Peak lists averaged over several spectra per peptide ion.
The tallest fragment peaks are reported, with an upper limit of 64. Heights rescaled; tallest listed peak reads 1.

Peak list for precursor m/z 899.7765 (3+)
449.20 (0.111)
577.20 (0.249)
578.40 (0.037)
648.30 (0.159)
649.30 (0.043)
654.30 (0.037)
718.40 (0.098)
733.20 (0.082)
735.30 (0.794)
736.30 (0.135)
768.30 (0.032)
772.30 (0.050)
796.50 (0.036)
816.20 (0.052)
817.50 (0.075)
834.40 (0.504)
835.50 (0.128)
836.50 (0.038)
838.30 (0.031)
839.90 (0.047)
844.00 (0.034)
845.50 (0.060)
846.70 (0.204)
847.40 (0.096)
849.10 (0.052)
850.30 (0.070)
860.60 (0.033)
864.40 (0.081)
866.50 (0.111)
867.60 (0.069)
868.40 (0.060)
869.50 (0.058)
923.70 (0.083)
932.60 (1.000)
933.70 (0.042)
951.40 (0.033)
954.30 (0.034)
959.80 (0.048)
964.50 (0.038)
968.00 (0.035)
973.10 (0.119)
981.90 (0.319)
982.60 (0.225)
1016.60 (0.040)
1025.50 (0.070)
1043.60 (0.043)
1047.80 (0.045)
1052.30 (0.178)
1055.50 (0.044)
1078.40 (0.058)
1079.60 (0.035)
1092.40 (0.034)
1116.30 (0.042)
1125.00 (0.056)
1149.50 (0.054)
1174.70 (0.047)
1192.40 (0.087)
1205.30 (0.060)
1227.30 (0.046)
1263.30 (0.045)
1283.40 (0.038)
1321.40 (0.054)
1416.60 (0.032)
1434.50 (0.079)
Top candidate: ILGSVNSTISGYELTDNVVSAQC(cam)NR
How sure: fairly high, 90%
Modified residues: carbamidomethylation on C23; Formula: C112H185N33O42S; Monoisotopic mass: 2696.3076 Da; Matched intensity: 58%; Bonds covered: 5 of 24; Species: Schizosaccharomyces pombe; Order not fixed by the main ion series: I1-V18, C23-R25
Fragment matches:
  449.20 y3
  577.20 y4
  648.30 y5
  649.30 y5 13C
  654.30 b7-NH3
  735.30 y6
  736.30 y6 13C
  834.40 y7
  835.50 y7 13C
  923.70 b18-H2O++
  932.60 b18++
  973.10 b19-H2O++
  981.90 b19++
  1025.50 b20++
  1052.30 b21-H2O++

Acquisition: The sample under study is from Schizosaccharomyces pombe. The data were collected using CID fragmentation. Expect fragment mass errors of up to 0.5 m/z.